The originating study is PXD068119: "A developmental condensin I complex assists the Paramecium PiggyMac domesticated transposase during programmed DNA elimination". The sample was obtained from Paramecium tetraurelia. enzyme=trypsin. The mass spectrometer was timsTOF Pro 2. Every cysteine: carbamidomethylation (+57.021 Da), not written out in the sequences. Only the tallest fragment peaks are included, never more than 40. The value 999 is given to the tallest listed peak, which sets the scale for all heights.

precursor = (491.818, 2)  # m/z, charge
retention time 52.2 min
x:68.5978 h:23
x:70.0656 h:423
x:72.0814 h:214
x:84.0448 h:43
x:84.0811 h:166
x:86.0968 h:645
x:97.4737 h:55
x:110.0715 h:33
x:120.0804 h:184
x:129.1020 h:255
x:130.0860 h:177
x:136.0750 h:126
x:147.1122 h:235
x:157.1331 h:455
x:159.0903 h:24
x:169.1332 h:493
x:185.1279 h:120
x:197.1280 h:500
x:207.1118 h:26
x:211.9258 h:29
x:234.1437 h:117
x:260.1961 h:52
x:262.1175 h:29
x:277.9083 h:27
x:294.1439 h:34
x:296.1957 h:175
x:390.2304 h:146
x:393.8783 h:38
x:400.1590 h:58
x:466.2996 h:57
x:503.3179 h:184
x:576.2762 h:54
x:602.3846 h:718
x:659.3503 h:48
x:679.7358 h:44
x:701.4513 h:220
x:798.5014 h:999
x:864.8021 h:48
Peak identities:
ion	m/z
y1 +K	147.1122
y2 +S	234.1437
y4 +GV	390.2304
y5 +L	503.3179
y6 +V	602.3846
y7 +V	701.4513
y8 +P	798.5014
b2 +AL	185.1279
y1-H2O	129.1020
y1-NH3	130.0860
a2	157.1331
int PV-CO	169.1332
int PV	197.1280
int PVV	296.1957
int PVVLG	466.2996
immonium P	70.0656
immonium V	72.0814
immonium K-NH3	84.0811
immonium L/I	86.0968
Match: ALPVVLGVSK (prob. 0.99)
Molecular formula: C46H83N11O12
Intensity explained: 87%
Protein match: UTP-monosaccharide-1-phosphate uridylyltransferase (GSPATT00032995001, A0BX75)
Residues whose order the peaks leave open: A1-L2, G7-V8